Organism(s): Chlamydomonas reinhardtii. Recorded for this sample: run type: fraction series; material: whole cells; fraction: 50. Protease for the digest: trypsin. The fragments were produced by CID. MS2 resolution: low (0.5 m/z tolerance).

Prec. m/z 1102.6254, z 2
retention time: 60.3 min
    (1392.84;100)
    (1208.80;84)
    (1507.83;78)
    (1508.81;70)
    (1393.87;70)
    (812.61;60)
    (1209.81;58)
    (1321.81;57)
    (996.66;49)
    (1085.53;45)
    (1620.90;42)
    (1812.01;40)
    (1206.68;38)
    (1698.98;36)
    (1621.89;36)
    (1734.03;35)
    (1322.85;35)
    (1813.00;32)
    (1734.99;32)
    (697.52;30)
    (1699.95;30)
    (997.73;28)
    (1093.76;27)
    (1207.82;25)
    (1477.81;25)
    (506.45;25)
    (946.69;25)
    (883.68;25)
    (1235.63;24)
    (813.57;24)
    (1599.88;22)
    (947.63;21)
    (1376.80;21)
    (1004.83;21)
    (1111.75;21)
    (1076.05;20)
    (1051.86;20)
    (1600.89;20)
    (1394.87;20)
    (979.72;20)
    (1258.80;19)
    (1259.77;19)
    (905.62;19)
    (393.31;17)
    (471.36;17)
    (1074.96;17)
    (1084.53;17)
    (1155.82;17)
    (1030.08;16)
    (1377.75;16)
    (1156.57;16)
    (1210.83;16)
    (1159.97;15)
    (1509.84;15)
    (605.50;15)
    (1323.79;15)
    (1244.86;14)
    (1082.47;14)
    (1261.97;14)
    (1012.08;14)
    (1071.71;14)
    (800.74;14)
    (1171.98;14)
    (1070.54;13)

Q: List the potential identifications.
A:
  KLNDLLDALDFNQVVIFVK, probability 99%

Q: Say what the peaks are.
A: 393.31 -> y(3), 506.45 -> y(4), 605.50 -> y(5), 946.69 -> y(8), 1208.80 -> y(10), 1321.81 -> y(11), 1392.84 -> y(12), 1507.83 -> y(13), 1620.90 -> y(14), 1734.03 -> y(15), 471.36 -> b(4), 697.52 -> b(6), 812.61 -> b(7), 883.68 -> b(8), 996.66 -> b(9), 1111.75 -> b(10), 1258.80 -> b(11), 1599.88 -> b(14), 1698.98 -> b(15), 1812.01 -> b(16), 813.57 -> b(7) M+1, 997.73 -> b(9) M+1, 1209.81 -> y(10) M+1, 1322.85 -> y(11) M+1, 1393.87 -> y(12) M+1, 1508.81 -> y(13) M+1, 1600.89 -> b(14) M+1, 1621.89 -> y(14) M+1, 1699.95 -> b(15) M+1, 1734.99 -> y(15) M+1, 1813.00 -> b(16) M+1

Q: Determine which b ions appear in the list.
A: b4, b6, b7, b8, b9, b10, b11, b14, b15 and b16.